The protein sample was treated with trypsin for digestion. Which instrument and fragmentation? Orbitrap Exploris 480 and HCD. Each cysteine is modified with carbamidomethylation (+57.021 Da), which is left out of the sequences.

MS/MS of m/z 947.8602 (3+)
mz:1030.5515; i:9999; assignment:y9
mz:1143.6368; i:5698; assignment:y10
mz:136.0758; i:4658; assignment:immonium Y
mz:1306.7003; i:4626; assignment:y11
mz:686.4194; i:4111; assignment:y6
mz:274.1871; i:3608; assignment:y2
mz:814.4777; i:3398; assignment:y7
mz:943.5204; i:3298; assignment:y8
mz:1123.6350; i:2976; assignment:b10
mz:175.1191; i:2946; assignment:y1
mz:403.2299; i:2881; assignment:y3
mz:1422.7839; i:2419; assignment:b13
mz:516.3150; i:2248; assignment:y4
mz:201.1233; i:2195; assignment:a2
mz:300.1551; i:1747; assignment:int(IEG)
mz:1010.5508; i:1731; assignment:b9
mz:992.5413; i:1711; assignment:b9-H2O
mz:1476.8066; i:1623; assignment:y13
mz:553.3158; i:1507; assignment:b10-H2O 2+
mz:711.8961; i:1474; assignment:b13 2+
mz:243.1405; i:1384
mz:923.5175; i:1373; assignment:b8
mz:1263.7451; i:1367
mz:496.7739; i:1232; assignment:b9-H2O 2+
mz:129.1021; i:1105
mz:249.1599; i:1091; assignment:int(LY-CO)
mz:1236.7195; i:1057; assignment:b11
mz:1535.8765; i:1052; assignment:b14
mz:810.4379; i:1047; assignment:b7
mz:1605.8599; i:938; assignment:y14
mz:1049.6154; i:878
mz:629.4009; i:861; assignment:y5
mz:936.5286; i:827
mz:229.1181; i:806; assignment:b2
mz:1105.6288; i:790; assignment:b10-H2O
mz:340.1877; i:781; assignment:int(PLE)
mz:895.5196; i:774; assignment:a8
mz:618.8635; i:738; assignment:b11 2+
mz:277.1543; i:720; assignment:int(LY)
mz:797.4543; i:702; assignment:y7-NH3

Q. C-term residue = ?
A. Arginine, R.

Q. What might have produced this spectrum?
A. DINKPLELSLIEGLYLSEQGILEVR
Certainty: firm, 99%

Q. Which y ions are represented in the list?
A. y1, y2, y3, y4, y5, y6, y7, y8, y9, y10, y11, y13 and y14.